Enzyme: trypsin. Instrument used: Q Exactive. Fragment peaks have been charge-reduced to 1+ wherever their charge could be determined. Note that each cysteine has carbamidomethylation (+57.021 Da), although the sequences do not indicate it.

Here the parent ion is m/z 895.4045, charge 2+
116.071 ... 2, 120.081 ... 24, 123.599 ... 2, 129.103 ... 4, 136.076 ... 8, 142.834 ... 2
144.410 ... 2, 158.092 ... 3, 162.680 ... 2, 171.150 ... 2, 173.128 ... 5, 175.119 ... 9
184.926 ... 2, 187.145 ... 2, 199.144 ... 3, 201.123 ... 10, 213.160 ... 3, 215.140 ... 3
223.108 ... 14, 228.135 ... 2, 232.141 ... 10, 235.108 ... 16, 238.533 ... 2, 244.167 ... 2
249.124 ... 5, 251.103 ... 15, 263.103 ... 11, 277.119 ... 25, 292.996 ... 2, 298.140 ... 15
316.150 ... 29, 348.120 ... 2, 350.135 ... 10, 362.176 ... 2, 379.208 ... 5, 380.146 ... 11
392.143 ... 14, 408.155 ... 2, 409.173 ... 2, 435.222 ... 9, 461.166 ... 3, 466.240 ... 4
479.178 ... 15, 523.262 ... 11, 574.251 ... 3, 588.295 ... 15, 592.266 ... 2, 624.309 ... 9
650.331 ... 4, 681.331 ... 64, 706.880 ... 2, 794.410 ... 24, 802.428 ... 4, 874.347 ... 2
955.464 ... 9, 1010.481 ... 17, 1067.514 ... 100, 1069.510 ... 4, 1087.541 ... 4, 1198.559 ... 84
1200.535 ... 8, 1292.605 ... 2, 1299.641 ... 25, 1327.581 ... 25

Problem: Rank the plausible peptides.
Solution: LSDFEMGDTLGTGSFGR - 99%

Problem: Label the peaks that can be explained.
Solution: 175.12 (y1) | 232.14 (y2) | 379.21 (y3) | 466.24 (y4) | 523.26 (y5) | 624.31 (y6) | 681.33 (y7) | 794.41 (y8) | 1010.48 (y10) | 1067.51 (y11) | 1198.56 (y12) | 1327.58 (y13) | 201.12 (b2) | 316.15 (b3) | 592.27 (b5) | 158.09 (y1-NH3) | 298.14 (b3-H2O) | 574.25 (b5-H2O) | 173.13 (a2) | 187.15 (internal-TL-CO) | 215.14 (internal-TL) | 235.11 (internal-SF) | 249.12 (internal-FE-CO) | 263.10 (internal-DF) | 277.12 (internal-FE) | 350.14 (internal-SDF) | 392.14 (internal-DFE) | 479.18 (internal-SDFE) | 120.08 (imm. F)

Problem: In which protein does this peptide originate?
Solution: Protein kinase A catalytic subunit isoform 2 (Tb09.211.2360, Q38DS1), residues 24 to 40; the same sequence is also encoded elsewhere (other genes: 1).